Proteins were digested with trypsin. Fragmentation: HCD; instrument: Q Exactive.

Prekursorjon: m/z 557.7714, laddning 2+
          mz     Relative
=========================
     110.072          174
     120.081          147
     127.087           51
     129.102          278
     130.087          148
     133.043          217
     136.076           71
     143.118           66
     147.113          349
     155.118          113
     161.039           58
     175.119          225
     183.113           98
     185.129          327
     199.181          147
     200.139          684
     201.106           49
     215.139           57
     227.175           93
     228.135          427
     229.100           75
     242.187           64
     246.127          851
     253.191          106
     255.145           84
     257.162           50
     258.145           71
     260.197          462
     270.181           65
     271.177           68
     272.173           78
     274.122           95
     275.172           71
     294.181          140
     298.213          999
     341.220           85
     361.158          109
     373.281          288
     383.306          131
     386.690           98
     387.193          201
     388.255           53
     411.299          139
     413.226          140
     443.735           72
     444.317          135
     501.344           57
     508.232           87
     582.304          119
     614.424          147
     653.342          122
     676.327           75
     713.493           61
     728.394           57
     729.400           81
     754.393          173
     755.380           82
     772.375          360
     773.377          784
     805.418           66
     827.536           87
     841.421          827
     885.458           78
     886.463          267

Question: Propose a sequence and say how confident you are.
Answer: C[Carbamidomethyl]ISTAFYPR [99%]

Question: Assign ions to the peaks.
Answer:
| m/z | ion |
|---|---|
| 175.119 | y1 |
| 272.173 | y2 |
| 582.304 | y4 |
| 653.342 | y5 |
| 754.393 | y6 |
| 841.421 | y7 |
| 274.122 | b2 |
| 361.158 | b3 |
| 255.145 | y2-NH3 |
| 133.043 | a1 |
| 246.127 | a2 |
| 120.081 | F immonium |
| 136.076 | Y immonium |